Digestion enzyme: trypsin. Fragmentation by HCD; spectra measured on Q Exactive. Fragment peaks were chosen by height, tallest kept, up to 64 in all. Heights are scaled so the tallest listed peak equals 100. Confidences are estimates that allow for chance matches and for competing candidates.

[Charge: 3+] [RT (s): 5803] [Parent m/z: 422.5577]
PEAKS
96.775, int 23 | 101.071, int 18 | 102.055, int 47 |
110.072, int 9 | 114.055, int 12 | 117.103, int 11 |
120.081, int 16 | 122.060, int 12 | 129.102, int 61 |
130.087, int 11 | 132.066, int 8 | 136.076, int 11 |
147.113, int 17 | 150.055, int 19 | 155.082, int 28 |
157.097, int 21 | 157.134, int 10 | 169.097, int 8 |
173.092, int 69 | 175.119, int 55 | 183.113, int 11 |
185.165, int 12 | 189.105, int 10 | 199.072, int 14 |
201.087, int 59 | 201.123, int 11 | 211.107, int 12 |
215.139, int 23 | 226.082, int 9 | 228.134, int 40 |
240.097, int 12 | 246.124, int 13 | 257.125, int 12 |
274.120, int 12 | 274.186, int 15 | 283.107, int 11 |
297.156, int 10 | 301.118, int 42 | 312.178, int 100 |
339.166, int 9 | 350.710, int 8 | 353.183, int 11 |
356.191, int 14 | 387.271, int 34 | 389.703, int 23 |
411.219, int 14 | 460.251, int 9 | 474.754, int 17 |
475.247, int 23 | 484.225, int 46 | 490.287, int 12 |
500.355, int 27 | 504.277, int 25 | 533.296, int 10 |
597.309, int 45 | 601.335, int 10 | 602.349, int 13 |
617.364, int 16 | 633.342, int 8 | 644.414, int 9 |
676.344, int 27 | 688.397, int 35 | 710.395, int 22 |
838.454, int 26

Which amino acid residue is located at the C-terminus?
Arginine (R)

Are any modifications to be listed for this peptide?
No, nothing to report.

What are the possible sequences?
AEVQQLLGDHR
Est. probability: 0.99

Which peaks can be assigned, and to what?
mz,ion
175.12,y1+
312.18,y2+
484.23,y4+
597.31,y5+
710.40,y6+
838.45,y7+
533.30,y9++
201.09,b2+
411.22,y7-NH3++
474.75,y8-H2O++
475.25,y8-NH3++
173.09,a2+
633.34,prec++
356.19,int VQQ
101.07,imm. Q
102.06,imm. E
110.07,imm. H